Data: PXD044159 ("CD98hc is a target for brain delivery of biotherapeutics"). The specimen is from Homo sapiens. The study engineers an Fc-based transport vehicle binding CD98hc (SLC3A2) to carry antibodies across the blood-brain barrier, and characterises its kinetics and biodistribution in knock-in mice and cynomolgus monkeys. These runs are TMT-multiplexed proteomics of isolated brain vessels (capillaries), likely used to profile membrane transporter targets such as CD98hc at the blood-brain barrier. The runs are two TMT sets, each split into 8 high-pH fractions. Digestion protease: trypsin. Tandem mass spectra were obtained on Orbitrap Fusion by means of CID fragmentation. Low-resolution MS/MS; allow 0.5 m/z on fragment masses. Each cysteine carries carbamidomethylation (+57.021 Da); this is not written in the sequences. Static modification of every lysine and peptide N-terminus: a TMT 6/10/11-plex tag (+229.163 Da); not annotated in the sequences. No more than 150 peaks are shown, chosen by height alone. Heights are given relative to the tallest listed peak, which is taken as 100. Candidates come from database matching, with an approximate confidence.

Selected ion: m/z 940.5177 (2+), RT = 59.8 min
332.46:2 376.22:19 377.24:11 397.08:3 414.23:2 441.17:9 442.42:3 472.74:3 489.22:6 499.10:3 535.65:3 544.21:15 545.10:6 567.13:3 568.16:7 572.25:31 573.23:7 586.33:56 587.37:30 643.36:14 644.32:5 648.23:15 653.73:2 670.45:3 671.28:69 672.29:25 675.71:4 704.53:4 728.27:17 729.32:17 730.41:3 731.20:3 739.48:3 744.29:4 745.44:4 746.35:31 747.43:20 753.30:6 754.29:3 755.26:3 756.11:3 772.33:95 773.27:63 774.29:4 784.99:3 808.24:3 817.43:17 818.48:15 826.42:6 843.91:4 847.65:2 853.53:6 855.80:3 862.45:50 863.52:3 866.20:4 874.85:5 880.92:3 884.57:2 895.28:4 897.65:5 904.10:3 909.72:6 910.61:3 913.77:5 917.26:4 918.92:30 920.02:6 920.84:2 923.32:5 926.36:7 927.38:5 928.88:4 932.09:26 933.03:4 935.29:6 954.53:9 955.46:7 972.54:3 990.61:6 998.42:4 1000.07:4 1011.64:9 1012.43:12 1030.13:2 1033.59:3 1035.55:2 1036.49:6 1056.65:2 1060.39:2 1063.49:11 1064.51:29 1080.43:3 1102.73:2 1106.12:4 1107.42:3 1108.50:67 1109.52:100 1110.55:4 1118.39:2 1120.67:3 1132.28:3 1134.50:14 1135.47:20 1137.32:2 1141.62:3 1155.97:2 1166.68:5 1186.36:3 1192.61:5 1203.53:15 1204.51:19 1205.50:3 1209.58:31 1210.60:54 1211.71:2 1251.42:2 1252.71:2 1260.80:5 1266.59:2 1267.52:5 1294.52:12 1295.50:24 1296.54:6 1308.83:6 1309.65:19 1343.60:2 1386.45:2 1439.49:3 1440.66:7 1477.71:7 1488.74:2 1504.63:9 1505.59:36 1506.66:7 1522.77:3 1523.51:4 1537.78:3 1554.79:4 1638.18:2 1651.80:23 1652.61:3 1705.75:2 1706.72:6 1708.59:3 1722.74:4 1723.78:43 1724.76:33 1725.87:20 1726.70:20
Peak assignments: [(376.22, "y1 +K"), (489.22, "y2 +I"), (586.33, "y3 +P"), (746.35, "y4 +C"), (817.43, "y5 +A"), (954.53, "y6 +H"), (1011.64, "y7 +G"), (1108.50, "y8 +P"), (1209.58, "y9 +T"), (441.17, "b2 +PN"), (572.25, "b3 +M"), (671.28, "b4 +V"), (772.33, "b5 +T"), (926.36, "b7 +PG"), (1063.49, "b8 +H"), (1134.50, "b9 +A"), (1294.52, "b10 +C"), (1504.63, "b12 +PI"), (728.27, "y4-H2O"), (755.26, "b5-NH3"), (544.21, "a3"), (643.36, "a4"), (1266.59, "a10"), (573.23, "b3 iso1"), (672.29, "b4 iso1"), (927.38, "b7 iso1")]
First choice: PNMVTPGHACPIK (prob. 99%)
Calculated mass: 1879.0214 Da
Bond coverage: 11 of 12
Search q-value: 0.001
Protein: Fructose-bisphosphate aldolase C (ALDOC, P09972)